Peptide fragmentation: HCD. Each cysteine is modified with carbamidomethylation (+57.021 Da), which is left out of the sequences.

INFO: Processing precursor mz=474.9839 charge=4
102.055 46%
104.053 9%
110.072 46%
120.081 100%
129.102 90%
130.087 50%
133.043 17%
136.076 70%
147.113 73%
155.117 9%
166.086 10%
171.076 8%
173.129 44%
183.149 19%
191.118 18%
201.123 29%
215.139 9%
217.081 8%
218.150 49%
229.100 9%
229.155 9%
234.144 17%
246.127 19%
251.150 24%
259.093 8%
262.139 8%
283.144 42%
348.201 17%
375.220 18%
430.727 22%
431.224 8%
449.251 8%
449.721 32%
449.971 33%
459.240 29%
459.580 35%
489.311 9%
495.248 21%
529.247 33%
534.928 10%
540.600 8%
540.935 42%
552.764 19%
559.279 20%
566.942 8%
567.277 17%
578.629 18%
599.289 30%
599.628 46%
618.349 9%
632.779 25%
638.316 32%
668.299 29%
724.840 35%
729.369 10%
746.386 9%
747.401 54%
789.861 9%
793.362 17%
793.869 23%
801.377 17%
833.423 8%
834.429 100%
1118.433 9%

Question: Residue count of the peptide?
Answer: Residue count: 16.

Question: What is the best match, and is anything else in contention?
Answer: TPLHLACDEERVEEAK
Confidence: 99%

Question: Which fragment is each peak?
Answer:
y1-18: 129.10
y1: 147.11
y1-17: 130.09
y2: 218.15
immonium E: 102.06
y15^3 M+1: 599.63
immonium H: 110.07
y12^2: 724.84
y13^3: 529.25
y15^4 M+1: 449.97
y15^4: 449.72
y15^3: 599.29
y11^2: 668.30
y2-17: 201.12
y10^2: 632.78
y13^2 M+1: 793.87
y7^2: 430.73
y8^2: 495.25
y9^2: 552.76
y13^2: 793.36
internal PLH: 348.20
immonium C(cam): 133.04
b4: 449.25
y14^3: 566.94